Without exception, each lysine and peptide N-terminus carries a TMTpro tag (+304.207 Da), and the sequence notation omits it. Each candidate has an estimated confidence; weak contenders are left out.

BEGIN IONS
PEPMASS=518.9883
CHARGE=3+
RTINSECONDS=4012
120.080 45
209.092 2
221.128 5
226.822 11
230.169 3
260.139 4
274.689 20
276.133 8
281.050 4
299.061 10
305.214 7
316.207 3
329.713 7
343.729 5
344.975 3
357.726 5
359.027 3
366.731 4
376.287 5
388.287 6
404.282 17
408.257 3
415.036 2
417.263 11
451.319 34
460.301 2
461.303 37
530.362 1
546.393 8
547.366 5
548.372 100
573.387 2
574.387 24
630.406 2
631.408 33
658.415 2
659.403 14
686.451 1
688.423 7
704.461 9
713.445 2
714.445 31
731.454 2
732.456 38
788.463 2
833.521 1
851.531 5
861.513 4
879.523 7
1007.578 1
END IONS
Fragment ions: 451.319 = y(1) +K, 548.372 = y(2) +P, 274.689 = y(2) 2+, 404.282 = b(1) +V, 461.303 = b(2) +G, 574.387 = b(3) +I, 631.408 = b(4) +G, 732.456 = b(5) +T, 879.523 = b(6) +F, 1007.578 = b(7) +Q, 530.362 = y(2)-H2O, 658.415 = y(3)-H2O, 659.403 = y(3)-NH3, 714.445 = b(5)-H2O, 861.513 = b(6)-H2O, 376.287 = a(1), 546.393 = a(3), 704.461 = a(5), 851.531 = a(6), 276.133 = internal-FQ, 120.080 = imm F, 305.214 = intact tag
Assignment: VGIGTFQPK (very strong, 99%)
Modified residues: only the fixed ones; Mass error: +0.3 ppm; Source protein: Serine protein kinase (prkA, Q6MR70); Location: 248-256; Protein's organism: Bdellovibrio bacteriovorus; Neutral mass: 1553.943 Da; Stretches of unproven order: none

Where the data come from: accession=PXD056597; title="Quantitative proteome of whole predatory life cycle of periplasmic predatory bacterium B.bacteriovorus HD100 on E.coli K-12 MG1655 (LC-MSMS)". Source species: Bdellovibrio bacteriovorus HD100. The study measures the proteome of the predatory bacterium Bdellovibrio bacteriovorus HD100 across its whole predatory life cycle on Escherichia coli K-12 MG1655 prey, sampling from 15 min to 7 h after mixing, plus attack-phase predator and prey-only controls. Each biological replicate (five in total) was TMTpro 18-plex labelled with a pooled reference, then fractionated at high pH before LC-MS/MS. Sample conditions: strain: HD100 and K-12 MG1655; material: cell pellet; genotype: wild type; medium: Ca/HEPES buffer. Proteins were proteolysed with trypsin. The measurements were made on Orbitrap Fusion Lumos.